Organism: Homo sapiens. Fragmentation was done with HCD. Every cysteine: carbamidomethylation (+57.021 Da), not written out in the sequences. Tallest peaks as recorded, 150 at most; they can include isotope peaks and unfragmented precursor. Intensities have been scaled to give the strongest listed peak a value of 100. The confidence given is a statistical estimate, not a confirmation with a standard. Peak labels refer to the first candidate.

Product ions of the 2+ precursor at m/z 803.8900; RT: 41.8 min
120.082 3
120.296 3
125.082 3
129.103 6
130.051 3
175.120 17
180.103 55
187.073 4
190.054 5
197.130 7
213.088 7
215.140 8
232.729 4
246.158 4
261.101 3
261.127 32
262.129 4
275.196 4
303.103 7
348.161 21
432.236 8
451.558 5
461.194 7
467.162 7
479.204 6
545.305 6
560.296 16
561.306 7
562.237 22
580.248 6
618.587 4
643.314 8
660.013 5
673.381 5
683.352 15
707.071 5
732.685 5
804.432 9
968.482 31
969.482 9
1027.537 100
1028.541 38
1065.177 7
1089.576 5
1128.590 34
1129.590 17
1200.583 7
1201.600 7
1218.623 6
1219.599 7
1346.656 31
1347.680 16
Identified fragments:
175.120: y1 +R
432.236: y3 +AW
560.296: y4 +Q
673.381: y5 +L
1027.537: y8 +PEQ
1128.590: y9 +T
1346.656: y11 +SM
261.127: b2 +IM[+15.9949]
348.161: b3 +S
479.204: b4 +M
580.248: b5 +T
197.130: b2-CH4SO
461.194: b4-H2O
562.237: b5-H2O
467.162: int(M[+15.9949]SMT)
262.129: b2 iso1
1028.541: y8 iso1
1129.590: y9 iso1
Likeliest peptide: IM[+15.9949]SMTPEQLQAWR
Chance of being right: 0.99
Modifications: oxidation on M2
Formula: C69H111N19O21S2
Mass error: +0.7 ppm
Explained intensity: 57%
Bond coverage: 8 of 12
From protein: Splicing factor 3B subunit 1 (SF3B1, O75533)
Residues: 375-387
Species: Homo sapiens